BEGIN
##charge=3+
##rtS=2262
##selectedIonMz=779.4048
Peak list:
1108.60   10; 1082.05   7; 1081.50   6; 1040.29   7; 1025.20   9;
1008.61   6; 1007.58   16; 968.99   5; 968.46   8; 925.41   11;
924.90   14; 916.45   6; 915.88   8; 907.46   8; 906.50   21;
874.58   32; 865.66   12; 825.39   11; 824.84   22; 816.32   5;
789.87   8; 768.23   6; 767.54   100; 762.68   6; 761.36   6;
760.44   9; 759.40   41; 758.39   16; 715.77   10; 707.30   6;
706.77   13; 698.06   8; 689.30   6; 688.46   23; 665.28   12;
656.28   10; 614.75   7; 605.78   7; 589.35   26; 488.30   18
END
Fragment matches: y7 (759.40), b16 2+ (874.58), y5 (589.35), y6 (688.46), b15 2+ (824.84), y8 (906.50), y4 (488.30), y9 (1007.58), b6 (758.39), b17 2+ (924.90), b13-H2O 2+ (706.77), b12 2+ (665.28), b12-H2O 2+ (656.28), b13 2+ (715.77), y10 (1108.60), b19 2+ (1025.20), y7 iso1 (760.44), y13 2+ (698.06), y8 iso1 (907.46), b17-H2O 2+ (915.88), b18 2+ (968.46), b11 2+ (614.75), b20 2+ (1082.05), y19 2+ (1040.29), y9 iso1 (1008.61), y6 iso1 (689.30)
Top hit: WASRQEPSQGTTTFAVTSILR (prob. 99%)
Elemental formula: C102H162N30O33; Calculated mass: 2335.1921 Da; Precursor mass error: +0.2 ppm; Intensity explained: 65%; Bond coverage: 13 of 20; Species: Homo sapiens; Observed mass: 2335.193 Da; Order not shown by the fragments: W1-A2, S3-E6, P7-S8, Q9-T11

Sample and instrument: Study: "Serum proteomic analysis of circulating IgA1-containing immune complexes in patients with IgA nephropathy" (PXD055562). The sample is from Homo sapiens. The study asks which serum proteins travel with IgA1 in circulating immune complexes in IgA nephropathy. Serum IgA1 from patients and healthy controls was purified and separated by size exclusion chromatography into three molecular forms: immune complexes, polymeric IgA1 and monomeric IgA1. Each form was proteolytically digested and its proteome profiled by LC-MS. The sample was digested using trypsin. The mass spectrometer used for acquisition was LTQ Orbitrap Velos. Fragments were measured at unit resolution, so match them within 0.5 m/z.